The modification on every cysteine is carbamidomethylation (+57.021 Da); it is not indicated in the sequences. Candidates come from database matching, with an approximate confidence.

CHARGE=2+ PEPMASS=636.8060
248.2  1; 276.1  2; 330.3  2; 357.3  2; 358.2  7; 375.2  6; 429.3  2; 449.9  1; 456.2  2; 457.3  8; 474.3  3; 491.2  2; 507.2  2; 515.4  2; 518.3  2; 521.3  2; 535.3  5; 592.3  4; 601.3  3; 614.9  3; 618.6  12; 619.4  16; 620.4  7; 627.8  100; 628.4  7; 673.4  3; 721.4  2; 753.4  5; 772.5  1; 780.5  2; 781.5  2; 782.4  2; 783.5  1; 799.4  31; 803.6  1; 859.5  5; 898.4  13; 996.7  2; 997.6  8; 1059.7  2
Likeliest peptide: QFVVYTCNNK (prob. 0.99)
PTMs: only the fixed ones
Calculated monoisotopic mass: 1271.5969 Da
Intensity explained: 67%
Bond coverage: 3 of 9
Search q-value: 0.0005
Source protein: Ribonuclease P protein component (rnpA, P0A0H5)
Explained peaks:
- 248.2: a2
- 276.1: b2
- 457.3: b4-17
- 474.3: b4
- 535.3: y4
- 619.4: b5-18
- 627.8: precursor-18^2
- 721.4: b6-17
- 782.4: y6-17
- 799.4: y6
- 898.4: y7 or b7
- 997.6: y8

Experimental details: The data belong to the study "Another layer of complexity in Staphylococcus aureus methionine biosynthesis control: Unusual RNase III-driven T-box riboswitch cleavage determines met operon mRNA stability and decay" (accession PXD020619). Taxonomy: Staphylococcus aureus subsp. aureus str. Newman. Experimental condition: strain: Newman; material: cells; medium: chemically defined medium without methionine; treatment: methionine addition after methionine deprivation; dose: 10 mM methionine. Proteins were digested with trypsin. Fragment m/z values are accurate only to about 0.5.